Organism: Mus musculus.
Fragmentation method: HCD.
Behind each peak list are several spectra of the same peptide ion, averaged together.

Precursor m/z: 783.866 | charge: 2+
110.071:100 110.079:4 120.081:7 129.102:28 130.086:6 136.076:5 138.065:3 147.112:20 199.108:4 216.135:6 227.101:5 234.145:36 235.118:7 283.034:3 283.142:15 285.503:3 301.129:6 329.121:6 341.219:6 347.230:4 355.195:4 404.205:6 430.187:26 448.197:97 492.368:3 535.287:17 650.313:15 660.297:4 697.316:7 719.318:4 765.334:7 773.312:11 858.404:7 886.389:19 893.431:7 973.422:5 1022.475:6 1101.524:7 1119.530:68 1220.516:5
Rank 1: FYHPEKDDGMLSK - 0.99
Mods: none | Monoisotopic mass: 1565.7184 Da | Intensity explained: 85% | Cleavages seen: 9 of 12
Peak labels:
110.071 100 imm H
110.079 4 ?
120.081 7 imm F
129.102 28 y1-H2O
130.086 6 y1-NH3
136.076 5 imm Y
138.065 3 ?
147.112 20 y1
199.108 4 int(PE-CO)
216.135 6 y2-H2O
227.101 5 int(PE)
234.145 36 y2
235.118 7 int(HP)
283.034 3 ?
283.142 15 a2
285.503 3 ?
301.129 6 int(YH)
329.121 6 ?
341.219 6 ?
347.230 4 y3
355.195 4 int(PEK)
404.205 6 ?
430.187 26 b3-H2O
448.197 97 b3
492.368 3 ?
535.287 17 y5
650.313 15 y6
660.297 4 ?
697.316 7 ?
719.318 4 ?
765.334 7 y7
773.312 11 ?
858.404 7 ?
886.389 19 ?
893.431 7 y8
973.422 5 ?
1022.475 6 y9
1101.524 7 y10-H2O
1119.530 68 y10
1220.516 5 b10